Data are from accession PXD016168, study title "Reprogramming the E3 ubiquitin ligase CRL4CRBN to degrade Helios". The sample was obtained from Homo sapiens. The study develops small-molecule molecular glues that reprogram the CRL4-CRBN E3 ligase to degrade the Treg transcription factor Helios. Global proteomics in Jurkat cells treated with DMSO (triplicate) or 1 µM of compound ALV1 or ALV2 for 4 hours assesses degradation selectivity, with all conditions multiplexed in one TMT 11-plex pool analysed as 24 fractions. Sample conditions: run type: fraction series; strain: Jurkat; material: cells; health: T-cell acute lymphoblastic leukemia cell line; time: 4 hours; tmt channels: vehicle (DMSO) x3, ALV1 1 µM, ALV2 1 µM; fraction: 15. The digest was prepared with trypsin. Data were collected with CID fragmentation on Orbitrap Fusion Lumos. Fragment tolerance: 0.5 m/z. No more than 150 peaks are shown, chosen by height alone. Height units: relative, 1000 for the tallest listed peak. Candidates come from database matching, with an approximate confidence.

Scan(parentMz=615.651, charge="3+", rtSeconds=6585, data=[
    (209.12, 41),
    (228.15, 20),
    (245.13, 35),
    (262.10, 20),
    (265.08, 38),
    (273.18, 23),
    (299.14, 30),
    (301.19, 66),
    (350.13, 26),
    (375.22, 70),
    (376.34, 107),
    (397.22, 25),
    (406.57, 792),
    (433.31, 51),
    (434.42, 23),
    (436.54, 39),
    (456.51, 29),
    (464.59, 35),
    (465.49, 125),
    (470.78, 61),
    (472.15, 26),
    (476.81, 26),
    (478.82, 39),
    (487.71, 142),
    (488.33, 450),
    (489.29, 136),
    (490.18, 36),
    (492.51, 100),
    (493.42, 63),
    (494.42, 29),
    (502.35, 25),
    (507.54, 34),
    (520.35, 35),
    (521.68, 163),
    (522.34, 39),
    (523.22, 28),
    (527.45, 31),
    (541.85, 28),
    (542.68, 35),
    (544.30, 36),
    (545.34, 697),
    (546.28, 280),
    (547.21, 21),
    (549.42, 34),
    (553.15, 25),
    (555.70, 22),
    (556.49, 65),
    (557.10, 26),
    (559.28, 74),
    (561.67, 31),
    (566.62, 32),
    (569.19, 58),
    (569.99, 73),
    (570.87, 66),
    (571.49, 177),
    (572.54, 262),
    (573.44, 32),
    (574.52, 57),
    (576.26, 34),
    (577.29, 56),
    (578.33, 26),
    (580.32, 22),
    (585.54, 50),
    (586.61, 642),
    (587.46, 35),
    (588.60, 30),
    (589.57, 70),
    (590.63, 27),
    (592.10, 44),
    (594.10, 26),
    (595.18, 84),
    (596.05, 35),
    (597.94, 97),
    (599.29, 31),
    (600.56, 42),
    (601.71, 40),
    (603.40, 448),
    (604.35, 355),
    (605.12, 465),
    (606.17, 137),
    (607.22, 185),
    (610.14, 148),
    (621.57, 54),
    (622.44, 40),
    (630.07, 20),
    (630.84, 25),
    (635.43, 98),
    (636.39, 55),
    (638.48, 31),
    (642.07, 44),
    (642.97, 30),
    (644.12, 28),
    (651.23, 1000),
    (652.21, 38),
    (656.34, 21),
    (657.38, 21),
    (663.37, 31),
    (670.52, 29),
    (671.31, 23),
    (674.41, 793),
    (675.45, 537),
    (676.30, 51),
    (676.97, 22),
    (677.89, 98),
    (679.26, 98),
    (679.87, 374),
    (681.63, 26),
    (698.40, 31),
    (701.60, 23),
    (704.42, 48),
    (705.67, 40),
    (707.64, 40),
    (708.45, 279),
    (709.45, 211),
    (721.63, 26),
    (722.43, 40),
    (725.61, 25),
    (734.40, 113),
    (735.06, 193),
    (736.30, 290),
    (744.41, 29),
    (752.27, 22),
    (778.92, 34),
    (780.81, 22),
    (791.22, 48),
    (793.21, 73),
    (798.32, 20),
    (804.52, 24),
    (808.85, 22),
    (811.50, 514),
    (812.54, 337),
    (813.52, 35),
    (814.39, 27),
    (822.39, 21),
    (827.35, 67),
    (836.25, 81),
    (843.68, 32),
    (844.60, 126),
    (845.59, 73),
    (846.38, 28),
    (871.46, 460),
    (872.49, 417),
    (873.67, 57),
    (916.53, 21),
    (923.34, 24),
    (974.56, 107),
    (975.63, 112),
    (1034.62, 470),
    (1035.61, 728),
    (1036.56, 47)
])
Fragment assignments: 262.10 is y2; 375.22 is y3; 406.57 is y7++; 487.71 is y8++; 488.33 is y4; 489.29 is y4 isotope; 545.34 is b3; 546.28 is b3 isotope; 586.61 is b7++; 603.40 is y5; 651.23 is y10++; 674.41 is y6; 679.26 is b9++; 708.45 is b4; 736.30 is b10++; 811.50 is y7; 812.54 is y7 isotope; 836.25 is b12++; 871.46 is b5; 974.56 is y8; 1034.62 is b6
Rank 1: [TMT6plex]-LSDYYYHADLLSR
Probability correct: 99%
Calculated monoisotopic mass: 1843.9308 Da; Bonds covered: 10 of 12; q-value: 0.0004; Organism: Homo sapiens; Precursor neutral mass: 1843.931 Da; Residues the ladder does not order: L1-D3